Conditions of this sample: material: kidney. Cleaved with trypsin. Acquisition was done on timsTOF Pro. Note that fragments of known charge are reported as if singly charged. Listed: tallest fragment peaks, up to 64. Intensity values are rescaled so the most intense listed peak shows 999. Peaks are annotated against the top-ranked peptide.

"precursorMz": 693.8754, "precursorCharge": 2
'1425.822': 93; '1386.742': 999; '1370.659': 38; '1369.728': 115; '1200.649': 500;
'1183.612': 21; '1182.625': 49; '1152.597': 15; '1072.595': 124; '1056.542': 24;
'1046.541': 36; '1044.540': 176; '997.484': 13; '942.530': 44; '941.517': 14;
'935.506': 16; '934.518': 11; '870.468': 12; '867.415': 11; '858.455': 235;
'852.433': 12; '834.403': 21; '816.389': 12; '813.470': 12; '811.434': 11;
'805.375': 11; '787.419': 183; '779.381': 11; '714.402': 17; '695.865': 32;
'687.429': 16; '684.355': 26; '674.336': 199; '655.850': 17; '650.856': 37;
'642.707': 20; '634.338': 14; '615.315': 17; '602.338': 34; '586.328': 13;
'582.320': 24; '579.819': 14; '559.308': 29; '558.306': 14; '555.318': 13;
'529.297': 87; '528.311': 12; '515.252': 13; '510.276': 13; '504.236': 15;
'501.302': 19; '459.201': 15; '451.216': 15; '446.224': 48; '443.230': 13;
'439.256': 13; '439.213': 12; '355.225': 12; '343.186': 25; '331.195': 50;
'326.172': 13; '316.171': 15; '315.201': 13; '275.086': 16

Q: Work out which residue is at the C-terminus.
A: Lysine, symbol K.

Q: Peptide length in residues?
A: 12 residues in total.

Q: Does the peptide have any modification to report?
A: Yes, it is modified: hydroxyisobutyrylation on K4.

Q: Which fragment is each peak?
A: 1386.742 is parent; 1200.649 is y10; 858.455 is y8; 674.336 is y6; 787.419 is y7; 1072.595 is y9; 529.297 is b4; 331.195 is y3; 1182.625 is y10-H2O; 446.224 is y4; 559.308 is y5; 1056.542 is b9; 582.320 is b5-H2O; 1183.612 is y10-NH3; 501.302 is a4; 941.517 is b8; 326.172 is LDP internal

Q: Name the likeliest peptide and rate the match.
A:
* SVQK[hydroxyisobutyryl]ALDLDPSK, 0.90